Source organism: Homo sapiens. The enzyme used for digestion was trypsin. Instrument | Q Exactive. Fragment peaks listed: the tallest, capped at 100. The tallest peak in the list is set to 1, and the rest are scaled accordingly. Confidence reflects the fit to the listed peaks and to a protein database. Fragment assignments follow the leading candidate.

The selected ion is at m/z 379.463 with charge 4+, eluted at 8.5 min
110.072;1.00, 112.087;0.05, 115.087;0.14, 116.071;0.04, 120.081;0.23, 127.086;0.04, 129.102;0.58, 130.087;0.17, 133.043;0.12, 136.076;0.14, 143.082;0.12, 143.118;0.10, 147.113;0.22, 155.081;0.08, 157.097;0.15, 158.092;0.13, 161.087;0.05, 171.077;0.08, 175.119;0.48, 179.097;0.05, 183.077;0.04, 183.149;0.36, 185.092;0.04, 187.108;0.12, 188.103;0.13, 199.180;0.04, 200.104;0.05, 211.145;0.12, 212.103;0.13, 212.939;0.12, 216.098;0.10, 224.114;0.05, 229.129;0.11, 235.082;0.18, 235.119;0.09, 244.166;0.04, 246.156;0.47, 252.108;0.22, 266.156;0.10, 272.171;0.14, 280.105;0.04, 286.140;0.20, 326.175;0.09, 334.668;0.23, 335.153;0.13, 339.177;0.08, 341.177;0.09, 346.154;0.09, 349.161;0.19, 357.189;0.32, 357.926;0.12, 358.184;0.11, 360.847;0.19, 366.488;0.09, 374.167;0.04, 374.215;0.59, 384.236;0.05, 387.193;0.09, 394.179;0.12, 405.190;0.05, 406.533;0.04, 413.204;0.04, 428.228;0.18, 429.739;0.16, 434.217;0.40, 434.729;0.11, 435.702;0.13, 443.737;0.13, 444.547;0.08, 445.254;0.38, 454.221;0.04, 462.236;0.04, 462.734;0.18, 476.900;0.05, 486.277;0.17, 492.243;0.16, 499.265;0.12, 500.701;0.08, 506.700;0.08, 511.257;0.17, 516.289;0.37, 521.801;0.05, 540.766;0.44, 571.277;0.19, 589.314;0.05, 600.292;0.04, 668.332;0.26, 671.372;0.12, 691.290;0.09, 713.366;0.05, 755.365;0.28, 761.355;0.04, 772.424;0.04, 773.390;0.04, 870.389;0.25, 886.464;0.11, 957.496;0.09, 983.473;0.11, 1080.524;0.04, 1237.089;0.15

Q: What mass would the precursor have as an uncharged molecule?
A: 1513.823 Da; that is (m/z − 1.00728) times 4.

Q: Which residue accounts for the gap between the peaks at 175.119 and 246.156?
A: The gap equals 71.037 and corresponds to alanine (A), which has a residue mass of 71.037.

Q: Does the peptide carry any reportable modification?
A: No modification to report.

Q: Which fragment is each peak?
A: immonium R-17 = 112.09; y1-17 = 158.09; y1 = 175.12; y3-17^2 = 179.10; a2 = 188.10; b2 = 216.10; y2-17 = 229.13; y2 = 246.16; int(GDL) = 286.14; y3-17 = 357.19; y3 = 374.22; b7^2 = 387.19; y4-17 = 428.23; b8-18^2 = 434.73; b8^2 = 443.74; y4 = 445.25; y5-17 = 499.27; y5 = 516.29; b7-18 = 755.37; b8 = 886.46

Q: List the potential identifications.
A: NTKKEGDLIAAQAR 99%

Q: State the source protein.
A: Prelamin-A/C (LMNA, P02545), residues 120 to 133.

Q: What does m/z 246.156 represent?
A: Ion: y2. m/z: 246.156. Corresponds to the last 2 residues (AR), charge 1+.

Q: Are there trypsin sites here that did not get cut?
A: The enzyme failed to cut after K3 and K4, giving a count of 2.